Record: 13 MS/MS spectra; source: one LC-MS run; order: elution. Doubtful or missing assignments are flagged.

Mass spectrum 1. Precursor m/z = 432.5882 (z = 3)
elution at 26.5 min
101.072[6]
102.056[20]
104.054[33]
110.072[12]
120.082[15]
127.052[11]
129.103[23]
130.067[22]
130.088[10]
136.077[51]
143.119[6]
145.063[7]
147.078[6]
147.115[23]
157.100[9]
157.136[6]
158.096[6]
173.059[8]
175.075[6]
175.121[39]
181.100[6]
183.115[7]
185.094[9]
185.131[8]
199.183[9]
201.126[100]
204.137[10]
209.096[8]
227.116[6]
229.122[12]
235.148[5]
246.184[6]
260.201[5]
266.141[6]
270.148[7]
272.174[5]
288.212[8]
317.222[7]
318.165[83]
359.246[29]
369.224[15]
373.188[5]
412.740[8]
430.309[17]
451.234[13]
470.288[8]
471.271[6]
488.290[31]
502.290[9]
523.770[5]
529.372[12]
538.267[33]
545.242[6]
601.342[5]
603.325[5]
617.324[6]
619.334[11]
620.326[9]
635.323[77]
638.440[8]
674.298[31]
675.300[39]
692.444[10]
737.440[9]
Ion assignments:
m/z 147.12: y1+
m/z 246.18: y2+
m/z 737.44: y7+
m/z 369.22: y7++
m/z 412.74: y8++
m/z 175.08: b2+
m/z 129.10: y1-H2O+
m/z 130.09: y1-NH3+
m/z 270.15: b3-H2O+
m/z 147.08: a2+
m/z 110.07: imm H
Sequence: SSLLASPGHISVK
Est. probability: 75%
Observed mass: 1294.743 Da

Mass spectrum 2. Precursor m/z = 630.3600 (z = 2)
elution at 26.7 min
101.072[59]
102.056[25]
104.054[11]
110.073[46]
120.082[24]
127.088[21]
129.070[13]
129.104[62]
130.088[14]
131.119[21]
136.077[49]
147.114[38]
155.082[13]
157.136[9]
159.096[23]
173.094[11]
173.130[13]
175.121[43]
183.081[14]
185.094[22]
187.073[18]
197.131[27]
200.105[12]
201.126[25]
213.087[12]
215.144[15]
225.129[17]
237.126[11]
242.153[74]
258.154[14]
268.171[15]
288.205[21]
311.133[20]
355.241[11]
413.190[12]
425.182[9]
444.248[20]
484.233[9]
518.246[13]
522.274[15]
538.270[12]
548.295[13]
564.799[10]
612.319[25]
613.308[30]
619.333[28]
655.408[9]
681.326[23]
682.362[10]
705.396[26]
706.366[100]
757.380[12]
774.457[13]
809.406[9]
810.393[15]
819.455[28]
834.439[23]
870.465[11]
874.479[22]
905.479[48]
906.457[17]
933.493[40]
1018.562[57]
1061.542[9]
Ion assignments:
m/z 175.12: y1+
m/z 705.40: y7+
m/z 834.44: y8+
m/z 905.48: y9+
m/z 1018.56: y10+
m/z 242.15: b2+
m/z 355.24: b3+
m/z 101.07: imm Q
m/z 102.06: imm E
Sequence: IQIAEGTGITTR
Est. probability: 90%
Explained intensity: 24%
Observed mass: 1258.705 Da

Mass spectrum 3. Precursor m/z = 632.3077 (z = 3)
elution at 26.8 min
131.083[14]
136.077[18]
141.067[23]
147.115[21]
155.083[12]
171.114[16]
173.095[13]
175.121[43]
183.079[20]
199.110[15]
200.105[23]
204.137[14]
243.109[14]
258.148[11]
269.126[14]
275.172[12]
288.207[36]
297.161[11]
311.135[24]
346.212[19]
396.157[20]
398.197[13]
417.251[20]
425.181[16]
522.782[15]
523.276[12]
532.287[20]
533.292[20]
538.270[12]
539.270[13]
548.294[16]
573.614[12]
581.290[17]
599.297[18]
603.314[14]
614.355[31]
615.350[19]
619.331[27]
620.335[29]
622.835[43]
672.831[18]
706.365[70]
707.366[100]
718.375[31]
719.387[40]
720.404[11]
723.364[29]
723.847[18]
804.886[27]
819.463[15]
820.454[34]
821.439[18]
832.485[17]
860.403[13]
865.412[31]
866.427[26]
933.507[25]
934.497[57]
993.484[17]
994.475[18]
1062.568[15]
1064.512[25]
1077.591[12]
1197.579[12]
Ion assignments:
m/z 147.12: y1+
m/z 204.14: y2+
m/z 1197.58: y10+
m/z 599.30: y10++
m/z 672.83: y11++
m/z 723.36: y12++
m/z 804.89: y13++
m/z 860.40: y14-NH3++
m/z 141.07: b2-H2O+
m/z 269.13: b3-H2O+
m/z 131.08: a2+
m/z 136.08: imm Y
Sequence: GTQYTFSSIEREEYGK
Est. probability: 80%
Observed mass: 1893.901 Da

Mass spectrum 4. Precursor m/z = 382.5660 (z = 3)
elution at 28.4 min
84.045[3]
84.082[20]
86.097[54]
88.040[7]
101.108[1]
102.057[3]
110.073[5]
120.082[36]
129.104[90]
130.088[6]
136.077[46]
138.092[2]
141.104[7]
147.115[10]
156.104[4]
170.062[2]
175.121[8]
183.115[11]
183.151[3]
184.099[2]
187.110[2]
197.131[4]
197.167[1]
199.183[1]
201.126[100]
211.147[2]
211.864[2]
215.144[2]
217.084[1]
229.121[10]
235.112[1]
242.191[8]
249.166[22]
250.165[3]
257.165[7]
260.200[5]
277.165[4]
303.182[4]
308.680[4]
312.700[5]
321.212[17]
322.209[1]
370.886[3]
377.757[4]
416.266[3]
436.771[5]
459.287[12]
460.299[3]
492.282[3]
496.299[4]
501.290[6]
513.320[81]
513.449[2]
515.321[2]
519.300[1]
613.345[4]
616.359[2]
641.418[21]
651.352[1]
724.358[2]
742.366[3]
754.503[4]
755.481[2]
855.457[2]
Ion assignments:
m/z 175.12: y1+
m/z 303.18: y2+
m/z 416.27: y3+
m/z 513.32: y4+
m/z 257.17: y4++
m/z 641.42: y5+
m/z 321.21: y5++
m/z 754.50: y6+
m/z 377.76: y6++
m/z 459.29: y7++
m/z 229.12: b2+
m/z 496.30: y4-NH3+
m/z 312.70: y5-NH3++
m/z 88.04: a1+
m/z 201.13: a2+
m/z 183.15: int PI-CO
m/z 211.15: int PI
m/z 242.19: int LK
m/z 84.05: imm Q-NH3
m/z 84.08: imm K-NH3
m/z 86.10: imm L/I
m/z 101.11: imm K
m/z 136.08: imm Y
Sequence: DLYLKPIQR
Est. probability: 99%
Explained intensity: 61%
Observed mass: 1144.676 Da

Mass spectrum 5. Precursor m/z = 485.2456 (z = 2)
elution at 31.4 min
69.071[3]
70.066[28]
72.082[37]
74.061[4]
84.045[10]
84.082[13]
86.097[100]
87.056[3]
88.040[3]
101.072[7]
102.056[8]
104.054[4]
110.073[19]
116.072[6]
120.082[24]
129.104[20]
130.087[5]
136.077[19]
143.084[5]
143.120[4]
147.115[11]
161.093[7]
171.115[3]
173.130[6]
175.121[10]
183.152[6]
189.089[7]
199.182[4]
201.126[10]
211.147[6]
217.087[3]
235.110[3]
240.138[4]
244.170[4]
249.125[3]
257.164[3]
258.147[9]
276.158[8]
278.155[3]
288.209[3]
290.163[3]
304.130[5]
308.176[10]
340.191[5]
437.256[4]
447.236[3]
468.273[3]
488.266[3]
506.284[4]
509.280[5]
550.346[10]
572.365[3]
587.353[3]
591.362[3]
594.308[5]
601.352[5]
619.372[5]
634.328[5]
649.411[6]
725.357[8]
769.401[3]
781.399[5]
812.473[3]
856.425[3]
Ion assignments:
m/z 147.12: y1+
m/z 278.16: y2+
m/z 634.33: y5+
m/z 781.40: y6+
m/z 189.09: b2+
m/z 129.10: y1-H2O+
m/z 130.09: y1-NH3+
m/z 161.09: a2+
m/z 74.06: imm T
m/z 84.05: imm Q-NH3
m/z 84.08: imm K-NH3
m/z 86.10: imm L/I
m/z 88.04: imm D
m/z 101.07: imm Q
m/z 104.05: imm M
m/z 120.08: imm F
Sequence: STFDLQMK
Est. probability: 50%
Observed mass: 968.477 Da

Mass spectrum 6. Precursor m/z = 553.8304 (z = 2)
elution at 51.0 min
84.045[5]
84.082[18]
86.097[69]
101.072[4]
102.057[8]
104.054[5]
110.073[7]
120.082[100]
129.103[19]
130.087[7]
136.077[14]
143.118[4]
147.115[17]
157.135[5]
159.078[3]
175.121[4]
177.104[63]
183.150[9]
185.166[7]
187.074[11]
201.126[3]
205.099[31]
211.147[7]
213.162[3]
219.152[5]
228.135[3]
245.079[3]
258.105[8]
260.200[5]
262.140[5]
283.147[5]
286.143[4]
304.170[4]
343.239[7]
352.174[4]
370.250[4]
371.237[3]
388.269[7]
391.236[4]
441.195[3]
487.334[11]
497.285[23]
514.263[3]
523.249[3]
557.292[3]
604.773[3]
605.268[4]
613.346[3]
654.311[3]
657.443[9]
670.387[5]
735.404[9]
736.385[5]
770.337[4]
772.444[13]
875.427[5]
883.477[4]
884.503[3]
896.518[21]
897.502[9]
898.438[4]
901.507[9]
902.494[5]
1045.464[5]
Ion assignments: none
Sequence: no reliable match
Observed mass: 1105.646 Da

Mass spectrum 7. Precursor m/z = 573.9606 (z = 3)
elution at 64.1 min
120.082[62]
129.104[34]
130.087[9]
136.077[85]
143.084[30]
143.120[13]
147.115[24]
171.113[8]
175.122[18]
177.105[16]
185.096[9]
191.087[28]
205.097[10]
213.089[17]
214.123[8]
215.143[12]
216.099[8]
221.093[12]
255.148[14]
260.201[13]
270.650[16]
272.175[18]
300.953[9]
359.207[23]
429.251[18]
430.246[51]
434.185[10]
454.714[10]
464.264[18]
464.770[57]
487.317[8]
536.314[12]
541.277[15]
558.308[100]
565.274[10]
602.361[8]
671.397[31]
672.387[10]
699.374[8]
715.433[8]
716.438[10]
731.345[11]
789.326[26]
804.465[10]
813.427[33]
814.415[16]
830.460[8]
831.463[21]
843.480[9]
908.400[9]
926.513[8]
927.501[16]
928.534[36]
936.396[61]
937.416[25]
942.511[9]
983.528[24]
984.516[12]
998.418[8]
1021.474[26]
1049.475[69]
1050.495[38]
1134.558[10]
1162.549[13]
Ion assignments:
m/z 175.12: y1+
m/z 272.18: y2+
m/z 359.21: y3+
m/z 430.25: y4+
m/z 558.31: y5+
m/z 671.40: y6+
m/z 789.33: b6+
m/z 936.40: b7+
m/z 1049.48: b8+
m/z 1162.55: b9+
m/z 255.15: y2-NH3+
m/z 541.28: y5-NH3+
m/z 270.65: y5-H2O++
m/z 908.40: a7+
m/z 120.08: imm F
Sequence: DSWRDEFLIQASPR
Est. probability: 99%
Explained intensity: 38%
Observed mass: 1718.860 Da

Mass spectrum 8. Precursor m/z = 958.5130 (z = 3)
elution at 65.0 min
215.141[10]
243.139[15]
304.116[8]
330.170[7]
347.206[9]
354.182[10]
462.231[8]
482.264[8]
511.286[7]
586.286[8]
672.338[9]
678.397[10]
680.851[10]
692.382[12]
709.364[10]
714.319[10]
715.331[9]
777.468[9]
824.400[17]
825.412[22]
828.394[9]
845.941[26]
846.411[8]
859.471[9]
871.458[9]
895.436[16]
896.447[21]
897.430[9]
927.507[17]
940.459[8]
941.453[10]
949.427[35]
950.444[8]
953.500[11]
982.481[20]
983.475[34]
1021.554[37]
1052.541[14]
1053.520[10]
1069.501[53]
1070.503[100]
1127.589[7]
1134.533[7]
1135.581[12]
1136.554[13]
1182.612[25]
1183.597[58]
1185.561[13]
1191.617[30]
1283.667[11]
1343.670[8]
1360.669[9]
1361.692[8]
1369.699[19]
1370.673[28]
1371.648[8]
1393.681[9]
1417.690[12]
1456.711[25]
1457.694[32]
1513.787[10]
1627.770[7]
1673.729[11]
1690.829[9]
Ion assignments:
m/z 1021.55: y9+
m/z 680.85: y13++
m/z 709.36: y14++
m/z 354.18: b3+
m/z 1343.67: b14+
m/z 672.34: b14++
m/z 1513.79: b16+
Sequence: PQQLPHGLGGIGMGLGPGGQPIDANHLNK
Est. probability: 60%
Observed mass: 2872.517 Da

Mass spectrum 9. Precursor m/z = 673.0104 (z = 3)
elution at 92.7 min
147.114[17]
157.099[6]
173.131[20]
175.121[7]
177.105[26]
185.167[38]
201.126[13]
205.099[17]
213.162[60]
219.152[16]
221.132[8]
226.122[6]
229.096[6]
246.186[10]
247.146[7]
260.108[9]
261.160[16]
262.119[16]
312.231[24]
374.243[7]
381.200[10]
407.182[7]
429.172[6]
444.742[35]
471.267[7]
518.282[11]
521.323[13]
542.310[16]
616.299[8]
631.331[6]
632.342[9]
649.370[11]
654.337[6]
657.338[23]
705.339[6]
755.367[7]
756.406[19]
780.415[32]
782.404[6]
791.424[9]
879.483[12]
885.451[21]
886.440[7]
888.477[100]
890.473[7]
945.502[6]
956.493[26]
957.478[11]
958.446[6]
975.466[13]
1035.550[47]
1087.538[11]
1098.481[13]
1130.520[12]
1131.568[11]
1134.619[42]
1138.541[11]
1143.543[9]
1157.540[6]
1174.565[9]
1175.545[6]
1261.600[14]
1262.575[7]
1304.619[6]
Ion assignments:
m/z 147.11: y1+
m/z 261.16: y2+
m/z 374.24: y3+
m/z 649.37: y5+
m/z 780.42: y6+
m/z 879.48: y7+
m/z 157.10: b2+
m/z 975.47: b9+
m/z 632.34: y5-NH3+
m/z 958.45: b9-NH3+
Sequence: GVNNAEKFDYVMQFLNK
Est. probability: 90%
Explained intensity: 13%
Observed mass: 2016.009 Da

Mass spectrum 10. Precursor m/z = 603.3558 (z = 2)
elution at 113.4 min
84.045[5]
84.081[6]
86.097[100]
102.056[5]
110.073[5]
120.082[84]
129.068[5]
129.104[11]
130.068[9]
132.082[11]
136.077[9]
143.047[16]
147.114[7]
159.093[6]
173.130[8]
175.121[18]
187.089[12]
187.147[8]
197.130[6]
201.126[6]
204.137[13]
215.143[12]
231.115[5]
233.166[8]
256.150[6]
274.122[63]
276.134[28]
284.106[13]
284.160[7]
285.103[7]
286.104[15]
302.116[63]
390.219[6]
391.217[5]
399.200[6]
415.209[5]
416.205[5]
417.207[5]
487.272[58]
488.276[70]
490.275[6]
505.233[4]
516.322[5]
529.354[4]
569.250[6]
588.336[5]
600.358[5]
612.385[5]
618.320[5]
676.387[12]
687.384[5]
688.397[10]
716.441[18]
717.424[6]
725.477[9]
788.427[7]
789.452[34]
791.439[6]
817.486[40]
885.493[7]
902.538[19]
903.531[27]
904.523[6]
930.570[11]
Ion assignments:
m/z 175.12: y1+
m/z 516.32: y4+
m/z 716.44: y6+
m/z 817.49: y7+
m/z 930.57: y8+
m/z 129.07: b2+
m/z 276.13: b3+
m/z 490.28: b5+
m/z 86.10: imm L/I
m/z 120.08: imm F
Sequence: GAFLTLSILDR
Est. probability: 99%
Explained intensity: 32%
Observed mass: 1204.697 Da

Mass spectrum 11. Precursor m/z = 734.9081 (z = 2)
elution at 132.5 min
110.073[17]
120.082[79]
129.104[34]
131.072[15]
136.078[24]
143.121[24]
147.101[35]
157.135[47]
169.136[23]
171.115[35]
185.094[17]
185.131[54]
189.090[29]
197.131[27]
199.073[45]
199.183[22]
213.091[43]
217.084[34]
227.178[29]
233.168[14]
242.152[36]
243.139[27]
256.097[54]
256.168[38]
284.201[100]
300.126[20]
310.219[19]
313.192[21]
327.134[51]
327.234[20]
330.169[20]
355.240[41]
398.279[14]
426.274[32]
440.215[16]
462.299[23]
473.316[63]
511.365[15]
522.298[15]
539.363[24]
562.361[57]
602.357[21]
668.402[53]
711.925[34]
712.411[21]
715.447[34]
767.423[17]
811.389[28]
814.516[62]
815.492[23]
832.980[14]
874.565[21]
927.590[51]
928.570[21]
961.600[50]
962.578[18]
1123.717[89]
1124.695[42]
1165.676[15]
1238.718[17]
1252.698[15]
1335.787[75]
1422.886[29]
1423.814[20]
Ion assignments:
m/z 462.30: y4+
m/z 874.57: y8+
m/z 961.60: y9+
m/z 1165.68: y11+
m/z 1252.70: y12+
m/z 217.08: b2+
m/z 129.10: y1-H2O+
m/z 1335.79: y13-H2O+
m/z 199.07: b2-H2O+
m/z 189.09: a2+
m/z 120.08: imm F
Sequence: DTSGFSSILVTLTK
Est. probability: 75%
Observed mass: 1467.802 Da

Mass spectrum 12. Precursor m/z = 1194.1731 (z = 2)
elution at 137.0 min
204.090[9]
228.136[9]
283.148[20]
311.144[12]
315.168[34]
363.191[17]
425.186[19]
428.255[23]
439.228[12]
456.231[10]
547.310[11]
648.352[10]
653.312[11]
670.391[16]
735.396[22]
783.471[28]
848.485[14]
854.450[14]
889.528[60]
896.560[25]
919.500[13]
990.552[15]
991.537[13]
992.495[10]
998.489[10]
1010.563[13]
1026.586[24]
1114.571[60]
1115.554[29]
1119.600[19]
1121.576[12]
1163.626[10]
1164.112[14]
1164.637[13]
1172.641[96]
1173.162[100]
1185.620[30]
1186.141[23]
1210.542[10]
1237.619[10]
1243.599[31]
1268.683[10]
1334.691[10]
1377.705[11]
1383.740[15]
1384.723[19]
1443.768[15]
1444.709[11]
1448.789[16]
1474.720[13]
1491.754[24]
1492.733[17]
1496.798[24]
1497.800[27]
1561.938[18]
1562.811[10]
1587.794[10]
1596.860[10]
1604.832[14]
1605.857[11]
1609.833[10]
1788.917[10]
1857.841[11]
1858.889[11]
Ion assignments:
m/z 363.19: y3+
m/z 547.31: y5+
m/z 648.35: y6+
m/z 735.40: y7+
m/z 848.49: y8+
m/z 919.50: y9+
m/z 990.55: y10+
m/z 1119.60: y11+
m/z 1377.71: y13+
m/z 1491.75: y14+
m/z 1604.83: y15+
m/z 670.39: b6+
m/z 783.47: b7+
m/z 896.56: b8+
m/z 1474.72: y14-NH3+
m/z 1587.79: y15-NH3+
m/z 1185.62: prec-NH3++
m/z 315.17: int LNS
m/z 428.26: int LLNS
Sequence: LKDLEALLNSK[Carbamyl]EAALSTALSEK
Est. probability: 90%
Explained intensity: 28%
Observed mass: 2386.332 Da

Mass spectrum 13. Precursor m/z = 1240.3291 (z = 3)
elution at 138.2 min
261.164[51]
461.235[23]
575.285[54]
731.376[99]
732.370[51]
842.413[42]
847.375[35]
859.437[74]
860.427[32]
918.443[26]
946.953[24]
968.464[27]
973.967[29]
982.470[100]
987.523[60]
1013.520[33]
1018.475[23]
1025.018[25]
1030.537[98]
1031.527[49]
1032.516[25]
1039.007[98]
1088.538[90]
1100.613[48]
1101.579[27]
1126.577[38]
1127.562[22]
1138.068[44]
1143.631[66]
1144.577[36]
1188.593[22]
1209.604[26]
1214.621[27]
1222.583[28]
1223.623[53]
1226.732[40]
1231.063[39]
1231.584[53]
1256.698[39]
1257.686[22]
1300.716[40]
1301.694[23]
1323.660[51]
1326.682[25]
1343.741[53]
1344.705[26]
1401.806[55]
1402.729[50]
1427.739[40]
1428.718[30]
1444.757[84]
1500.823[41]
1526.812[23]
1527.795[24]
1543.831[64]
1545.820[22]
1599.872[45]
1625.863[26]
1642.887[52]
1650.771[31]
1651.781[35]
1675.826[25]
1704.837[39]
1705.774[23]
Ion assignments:
m/z 461.24: y4+
m/z 575.29: y5+
m/z 731.38: y7+
m/z 859.44: y8+
m/z 1030.54: y9+
m/z 1143.63: y10+
m/z 1256.70: y11+
m/z 1343.74: y12+
m/z 1444.76: y13+
m/z 1543.83: y14+
m/z 1642.89: y15+
m/z 261.16: b2+
m/z 732.37: b6+
m/z 847.38: b7+
m/z 1209.60: b10+
m/z 1650.77: b14+
m/z 918.44: b16++
m/z 946.95: b17++
m/z 982.47: b18++
m/z 1039.01: b19++
m/z 1088.54: b20++
m/z 1138.07: b21++
m/z 1188.59: b22++
m/z 842.41: y8-NH3+
m/z 1013.52: y9-NH3+
m/z 1126.58: y10-NH3+
m/z 1326.68: y12-NH3+
m/z 1427.74: y13-NH3+
m/z 1526.81: y14-NH3+
m/z 1625.86: y15-NH3+
m/z 973.97: b18-NH3++
m/z 1223.62: b23-NH3++
m/z 1651.78: b14+ M+1
Sequence: LFLNEDDKPHNPMVNAGAIVVTSLIK[Carbamyl]QGVNNAEK
Est. probability: 90%
Explained intensity: 61%
Observed mass: 3717.965 Da

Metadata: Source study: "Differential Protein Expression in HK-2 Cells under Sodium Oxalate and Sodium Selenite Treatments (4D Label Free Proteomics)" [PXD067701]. Derived from Homo sapiens. The sample: strain: HK-2; material: cells. The enzyme used for digestion was trypsin. Setup: Q Exactive, HCD.